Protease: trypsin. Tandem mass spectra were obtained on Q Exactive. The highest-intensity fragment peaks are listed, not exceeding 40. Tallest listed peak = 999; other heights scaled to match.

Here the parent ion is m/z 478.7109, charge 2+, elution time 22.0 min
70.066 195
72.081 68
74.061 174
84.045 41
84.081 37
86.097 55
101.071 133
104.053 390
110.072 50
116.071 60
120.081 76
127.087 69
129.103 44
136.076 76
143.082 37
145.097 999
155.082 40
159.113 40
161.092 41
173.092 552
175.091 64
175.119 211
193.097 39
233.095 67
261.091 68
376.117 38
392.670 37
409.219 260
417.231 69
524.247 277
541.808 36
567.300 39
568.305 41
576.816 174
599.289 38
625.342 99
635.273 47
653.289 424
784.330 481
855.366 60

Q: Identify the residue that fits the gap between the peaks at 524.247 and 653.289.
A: A residue mass of 129.043, that of glutamate (E), matches the observed gap of 129.042.

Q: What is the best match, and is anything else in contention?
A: TAMEDYAR
Est. probability: 99%

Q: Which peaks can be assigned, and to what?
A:
74.061 → a1
84.045 → imm(E-18)
104.053 → imm(M)
136.076 → imm(Y)
145.097 → a2
155.082 → b2-18
173.092 → b2
175.119 → y1
233.095 → internal ME-28
261.091 → internal ME
376.117 → internal MED
392.670 → y6(2+)
409.219 → y3
524.247 → y4
635.273 → y5-18
653.289 → y5
784.330 → y6
855.366 → y7

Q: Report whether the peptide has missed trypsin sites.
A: No site was missed.

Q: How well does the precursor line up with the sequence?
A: m/z (calc) = 478.7107; error = +0.3 ppm.